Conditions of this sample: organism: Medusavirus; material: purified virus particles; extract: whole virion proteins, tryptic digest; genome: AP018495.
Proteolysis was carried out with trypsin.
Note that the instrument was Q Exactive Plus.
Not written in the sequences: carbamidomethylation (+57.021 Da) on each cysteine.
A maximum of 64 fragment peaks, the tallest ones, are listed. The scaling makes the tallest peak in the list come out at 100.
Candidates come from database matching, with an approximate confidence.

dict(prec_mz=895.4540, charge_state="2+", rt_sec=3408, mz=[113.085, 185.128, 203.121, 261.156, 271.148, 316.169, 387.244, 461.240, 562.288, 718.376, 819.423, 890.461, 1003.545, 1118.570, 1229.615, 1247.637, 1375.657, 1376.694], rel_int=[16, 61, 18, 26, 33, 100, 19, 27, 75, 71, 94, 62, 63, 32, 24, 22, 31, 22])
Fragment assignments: 185.128 is b2 | 261.156 is y3 | 316.169 is b3 | 461.240 is y5 | 562.288 is y6 | 718.376 is y8 | 819.423 is y9 | 890.461 is y10 | 1003.545 is y11 | 1118.570 is y12 | 1229.615 is y13-NH3
Possible identities:
  LAMVEQDLATGVTAEGGK (99%)
Precursor error: +0.4 ppm; Intensity explained: 80%; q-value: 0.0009; Observed mass: 1788.893 Da